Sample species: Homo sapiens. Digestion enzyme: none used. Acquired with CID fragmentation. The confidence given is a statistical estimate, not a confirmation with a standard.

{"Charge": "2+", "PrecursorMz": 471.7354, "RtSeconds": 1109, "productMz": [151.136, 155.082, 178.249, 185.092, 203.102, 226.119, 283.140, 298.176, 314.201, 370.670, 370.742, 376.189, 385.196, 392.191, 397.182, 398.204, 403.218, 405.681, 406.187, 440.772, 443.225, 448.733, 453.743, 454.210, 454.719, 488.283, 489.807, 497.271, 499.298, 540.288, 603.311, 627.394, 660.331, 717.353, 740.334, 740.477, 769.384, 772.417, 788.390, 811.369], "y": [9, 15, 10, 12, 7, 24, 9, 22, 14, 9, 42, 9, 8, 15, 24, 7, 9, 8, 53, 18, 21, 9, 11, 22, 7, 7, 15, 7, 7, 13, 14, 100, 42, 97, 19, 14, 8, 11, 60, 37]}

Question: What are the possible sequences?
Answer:
- GPAGGDREAL [near certain, 99%]

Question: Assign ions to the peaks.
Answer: 155.082 b2 | 226.119 b3 | 283.140 b4 | 370.670 b8++ | 397.182 b9-H2O++ | 406.187 b9++ | 443.225 y9++ | 488.283 y4 | 603.311 y5 | 660.331 y6 | 717.353 y7 | 740.334 b8 | 788.390 y8 | 811.369 b9

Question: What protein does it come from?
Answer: Ribonucleoprotein PTB-binding 1 (RAVER1, Q8IY67), residues 444 to 453.

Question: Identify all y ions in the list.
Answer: y4, y5, y6, y7, y8 and y9.

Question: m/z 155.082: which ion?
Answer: The peak at m/z 155.082 comes from b2, that is, the first 2 residues (GP), charge 1+.